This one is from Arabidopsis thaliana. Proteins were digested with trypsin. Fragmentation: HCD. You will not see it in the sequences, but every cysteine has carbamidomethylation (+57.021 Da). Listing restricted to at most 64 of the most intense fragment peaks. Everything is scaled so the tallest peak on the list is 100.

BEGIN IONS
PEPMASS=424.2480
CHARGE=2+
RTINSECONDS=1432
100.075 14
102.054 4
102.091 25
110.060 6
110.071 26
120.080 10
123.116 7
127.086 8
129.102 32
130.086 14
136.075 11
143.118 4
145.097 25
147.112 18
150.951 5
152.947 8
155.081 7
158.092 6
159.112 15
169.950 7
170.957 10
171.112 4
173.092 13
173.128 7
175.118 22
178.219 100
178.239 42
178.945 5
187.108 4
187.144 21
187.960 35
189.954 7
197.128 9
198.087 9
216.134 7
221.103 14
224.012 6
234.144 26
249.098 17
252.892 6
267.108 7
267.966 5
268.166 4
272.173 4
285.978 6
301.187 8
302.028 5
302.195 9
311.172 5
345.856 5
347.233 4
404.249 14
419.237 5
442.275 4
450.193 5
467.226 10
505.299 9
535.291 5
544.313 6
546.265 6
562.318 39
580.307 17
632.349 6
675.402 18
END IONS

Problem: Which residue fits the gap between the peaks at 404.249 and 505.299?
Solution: The two peaks differ by 101.050; this matches threonine (T), residue mass 101.048.

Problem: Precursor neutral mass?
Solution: Take the m/z, subtract 1.00728, multiply what remains by 2, and you get 846.481 Da.

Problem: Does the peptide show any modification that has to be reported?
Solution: No.

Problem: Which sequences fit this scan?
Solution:
1) ATLGTGLSK [confident]

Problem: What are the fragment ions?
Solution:
129.102	y1-18
130.086	y1-17
145.097	a2
147.112	y1
155.081	b2-18
173.092	b2
216.134	y2-18
234.144	y2
268.166	b3-18
404.249	y4
505.299	y5
562.318	y6
675.402	y7

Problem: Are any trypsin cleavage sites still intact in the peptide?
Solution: No, none.